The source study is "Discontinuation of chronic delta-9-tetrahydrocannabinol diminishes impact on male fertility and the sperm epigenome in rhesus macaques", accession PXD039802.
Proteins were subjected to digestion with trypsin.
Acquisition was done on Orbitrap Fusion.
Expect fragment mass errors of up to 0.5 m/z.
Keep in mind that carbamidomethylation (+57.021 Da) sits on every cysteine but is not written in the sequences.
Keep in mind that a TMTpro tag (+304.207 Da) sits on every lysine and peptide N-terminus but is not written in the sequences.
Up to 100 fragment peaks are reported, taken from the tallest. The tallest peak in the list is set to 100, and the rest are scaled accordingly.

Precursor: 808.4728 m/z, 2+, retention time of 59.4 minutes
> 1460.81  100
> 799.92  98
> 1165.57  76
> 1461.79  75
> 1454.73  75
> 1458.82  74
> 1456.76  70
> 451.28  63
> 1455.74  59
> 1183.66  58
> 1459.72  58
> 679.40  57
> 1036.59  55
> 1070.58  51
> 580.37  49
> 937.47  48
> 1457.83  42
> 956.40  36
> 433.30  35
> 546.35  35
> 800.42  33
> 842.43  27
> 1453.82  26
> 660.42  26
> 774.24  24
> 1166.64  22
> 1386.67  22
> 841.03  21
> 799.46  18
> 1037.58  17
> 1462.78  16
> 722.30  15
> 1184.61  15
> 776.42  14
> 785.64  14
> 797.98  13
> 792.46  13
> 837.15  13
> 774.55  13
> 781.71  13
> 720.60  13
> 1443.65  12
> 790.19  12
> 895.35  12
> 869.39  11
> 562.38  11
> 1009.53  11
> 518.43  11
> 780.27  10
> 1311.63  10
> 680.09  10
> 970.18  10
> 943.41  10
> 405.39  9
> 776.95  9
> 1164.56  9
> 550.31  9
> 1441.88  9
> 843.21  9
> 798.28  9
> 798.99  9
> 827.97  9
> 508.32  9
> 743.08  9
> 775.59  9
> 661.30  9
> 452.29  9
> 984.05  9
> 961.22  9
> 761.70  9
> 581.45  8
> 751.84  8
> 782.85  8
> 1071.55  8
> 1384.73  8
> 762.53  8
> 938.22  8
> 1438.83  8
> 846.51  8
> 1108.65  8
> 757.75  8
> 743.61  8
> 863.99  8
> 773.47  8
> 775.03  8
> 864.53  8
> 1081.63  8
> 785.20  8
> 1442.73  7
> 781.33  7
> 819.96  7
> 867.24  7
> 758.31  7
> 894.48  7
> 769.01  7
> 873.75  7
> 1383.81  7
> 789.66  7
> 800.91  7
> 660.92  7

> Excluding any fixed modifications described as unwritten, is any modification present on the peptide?
No reportable modification.

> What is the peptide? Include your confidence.
* QINNYVEK, 0.99

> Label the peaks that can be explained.
451.28 = y1; 580.37 = y2; 679.40 = y3; 842.43 = y4; 956.40 = y5; 1070.58 = y6; 1183.66 = y7; 433.30 = b1; 546.35 = b2; 660.42 = b3; 774.55 = b4; 937.47 = b5; 1036.59 = b6; 1165.57 = b7; 562.38 = y2-H2O; 518.43 = a2; 799.92 = parent-H2O 2+; 800.42 = parent-NH3 2+; 452.29 = y1 isotope; 581.45 = y2 isotope; 1037.58 = b6 isotope; 1071.55 = y6 isotope; 1184.61 = y7 isotope

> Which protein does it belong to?
Alpha-1-antitrypsin (SERPINA1, F6U0C8), residues 220 to 227 (not unique: other genes encoding it, 2).

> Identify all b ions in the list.
b1, b2, b3, b4, b5, b6 and b7.

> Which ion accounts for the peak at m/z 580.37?
The ion observed at m/z 580.37 is y2. It represents the last 2 residues (EK), charge 1+.

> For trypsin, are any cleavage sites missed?
Count: 0.